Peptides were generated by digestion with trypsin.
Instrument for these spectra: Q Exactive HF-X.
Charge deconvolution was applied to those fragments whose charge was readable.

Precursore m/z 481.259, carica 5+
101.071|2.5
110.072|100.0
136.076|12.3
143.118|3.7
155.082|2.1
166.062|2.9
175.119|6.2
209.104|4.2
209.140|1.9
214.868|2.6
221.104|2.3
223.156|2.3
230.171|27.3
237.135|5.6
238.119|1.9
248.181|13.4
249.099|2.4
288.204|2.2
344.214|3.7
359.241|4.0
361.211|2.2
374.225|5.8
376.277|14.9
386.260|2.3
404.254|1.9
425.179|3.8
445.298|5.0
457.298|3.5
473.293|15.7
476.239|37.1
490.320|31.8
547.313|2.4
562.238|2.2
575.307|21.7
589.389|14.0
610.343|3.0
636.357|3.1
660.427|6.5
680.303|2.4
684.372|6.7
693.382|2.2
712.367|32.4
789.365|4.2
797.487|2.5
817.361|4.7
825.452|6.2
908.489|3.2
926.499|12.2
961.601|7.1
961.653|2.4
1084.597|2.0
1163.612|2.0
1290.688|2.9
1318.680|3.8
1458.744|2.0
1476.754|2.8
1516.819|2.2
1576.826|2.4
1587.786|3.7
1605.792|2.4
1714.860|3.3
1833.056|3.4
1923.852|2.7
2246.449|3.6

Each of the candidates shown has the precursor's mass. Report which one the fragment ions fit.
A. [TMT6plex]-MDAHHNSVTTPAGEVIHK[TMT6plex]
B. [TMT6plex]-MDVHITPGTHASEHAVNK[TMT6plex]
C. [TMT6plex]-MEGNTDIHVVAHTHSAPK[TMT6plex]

The answer is B.

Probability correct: 0.99
Fragment matches:
m/z 376.277: y1+
m/z 490.320: y2+
m/z 589.389: y3+
m/z 660.427: y4+
m/z 797.487: y5+
m/z 1084.597: y8+
m/z 361.211: b1+
m/z 476.239: b2+
m/z 575.307: b3+
m/z 712.367: b4+
m/z 825.452: b5+
m/z 926.499: b6+
m/z 1318.680: b10+
m/z 1476.754: b12+
m/z 1605.792: b13+
m/z 473.293: y2-NH3+
m/z 908.489: b6-H2O+
m/z 1163.612: b9-H2O+
m/z 1458.744: b12-H2O+
m/z 1587.786: b13-H2O+
m/z 547.313: a3+
m/z 684.372: a4+
m/z 1290.688: a10+
m/z 155.082: int(PG)
m/z 209.104: int(HA)
m/z 209.140: int(VH-CO)
m/z 237.135: int(VH)
m/z 425.179: int(HASE)
m/z 110.072: imm H
m/z 230.171: intact tag